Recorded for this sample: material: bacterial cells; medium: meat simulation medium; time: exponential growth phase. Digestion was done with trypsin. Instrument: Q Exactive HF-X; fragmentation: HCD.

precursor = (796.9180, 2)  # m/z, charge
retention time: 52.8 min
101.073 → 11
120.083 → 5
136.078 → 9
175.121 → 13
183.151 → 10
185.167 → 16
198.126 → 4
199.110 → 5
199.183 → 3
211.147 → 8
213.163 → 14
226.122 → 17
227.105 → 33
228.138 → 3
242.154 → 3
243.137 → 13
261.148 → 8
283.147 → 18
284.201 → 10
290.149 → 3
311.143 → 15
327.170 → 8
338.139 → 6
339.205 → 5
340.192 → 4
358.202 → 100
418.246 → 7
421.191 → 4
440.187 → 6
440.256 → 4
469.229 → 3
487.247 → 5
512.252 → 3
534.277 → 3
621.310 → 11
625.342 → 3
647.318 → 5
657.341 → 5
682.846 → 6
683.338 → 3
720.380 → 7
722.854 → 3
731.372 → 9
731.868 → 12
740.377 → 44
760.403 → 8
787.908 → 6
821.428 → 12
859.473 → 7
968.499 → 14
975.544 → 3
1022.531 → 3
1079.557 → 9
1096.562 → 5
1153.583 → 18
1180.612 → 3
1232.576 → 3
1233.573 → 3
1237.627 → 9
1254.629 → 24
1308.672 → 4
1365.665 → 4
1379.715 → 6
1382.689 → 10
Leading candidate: LPQTGQFTVSLMDR
Posterior probability: 99%
Competing matches: none found
Elemental formula: C69H113N19O22S
Calculated monoisotopic mass: 1591.8028 Da
Error: +11.7 ppm
Matched intensity: 41%
Backbone bonds with an ion: 13 of 13
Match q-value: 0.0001
Precursor neutral mass: 1591.821 Da
Residues the ladder does not order: none
Marked peaks: 175.121 y1, 290.149 y2, 421.191 y3, 534.277 y4, 621.310 y5, 720.380 y6, 821.428 y7, 968.499 y8, 1096.562 y9, 1153.583 y10, 1254.629 y11, 1382.689 y12, 740.377 y13++, 211.147 b2, 339.205 b3, 440.256 b4, 625.342 b6, 1365.665 y12-NH3, 682.846 y12-H2O++, 683.338 y12-NH3++, 731.372 y13-H2O++, 731.868 y13-NH3++, 183.151 a2, 787.908 prec-H2O++, 327.170 internal PQT, 512.252 internal PQTGQ, 101.073 Q immonium, 120.083 F immonium
Probably mixed in: IVAAGTGYVLNDGSVR, charge 2, m/z 796.44; its peaks: 213.163 b2, 284.201 b3, 418.246 y4, 647.318 y6, 760.403 y7, 859.473 y8, 1079.557 y10, 1180.612 y11, 1237.627 y12, 1308.672 y13, 1379.715 y14